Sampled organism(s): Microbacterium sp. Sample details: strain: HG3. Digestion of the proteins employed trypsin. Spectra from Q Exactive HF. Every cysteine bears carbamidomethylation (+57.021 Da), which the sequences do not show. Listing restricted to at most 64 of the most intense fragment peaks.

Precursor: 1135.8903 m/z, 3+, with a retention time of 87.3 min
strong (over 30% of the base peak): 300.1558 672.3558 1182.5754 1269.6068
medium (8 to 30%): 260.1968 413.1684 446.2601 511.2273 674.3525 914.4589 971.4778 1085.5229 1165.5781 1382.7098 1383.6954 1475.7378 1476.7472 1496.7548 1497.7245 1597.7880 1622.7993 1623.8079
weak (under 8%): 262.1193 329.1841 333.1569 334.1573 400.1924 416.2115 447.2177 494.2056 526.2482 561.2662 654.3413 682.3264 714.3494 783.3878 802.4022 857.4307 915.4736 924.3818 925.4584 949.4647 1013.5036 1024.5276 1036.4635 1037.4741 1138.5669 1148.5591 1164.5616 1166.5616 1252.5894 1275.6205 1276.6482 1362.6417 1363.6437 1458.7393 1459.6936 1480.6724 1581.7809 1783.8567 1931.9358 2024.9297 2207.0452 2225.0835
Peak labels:
- y2, 260.1968
- internal-FN, 262.1193
- b3, 300.1558
- internal-TNL, 329.1841
- internal-AFN, 333.1569
- internal-FW, 334.1573
- internal-PEGE, 413.1684
- internal-TNLS, 416.2115
- y4, 446.2601
- b4, 447.2177
- internal-PNGGGQ, 511.2273
- internal-PEGEL, 526.2482
- b5, 561.2662
- y6-H2O, 654.3413
- y6, 672.3558
- b6, 674.3525
- b7-NH3, 714.3494
- y7-NH3, 783.3878
- y8, 857.4307
- y9, 914.4589
- b9, 925.4584
- y10, 971.4778
- y19-H2O++, 1013.5036
- b10, 1024.5276
- y11, 1085.5229
- b11, 1138.5669
- y12-H2O, 1164.5616
- y12, 1182.5754
- y13-NH3, 1252.5894
- y13, 1269.6068
- b12, 1275.6205
- b13, 1362.6417
- b14, 1475.7378
- b14 isotope, 1476.7472
- y16, 1597.7880
- b15, 1622.7993
- b15 isotope, 1623.8079
- y17, 1783.8567
- b20-NH3, 2207.0452
Candidates:
- DLAFNLGGHVNHSIFWTNLSPNGGGQPEGELK	0.99
Mods: none
Formula: C152H225N43O47
Calculated monoisotopic mass: 3404.6538 Da
Precursor error: -1.4 ppm
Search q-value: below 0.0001
Neutral mass: 3404.649 Da
Residues whose order the peaks leave open: D1-A3, G7-H9, T17-L19, G25-Q26, P27-E28, G29-E30, L31-K32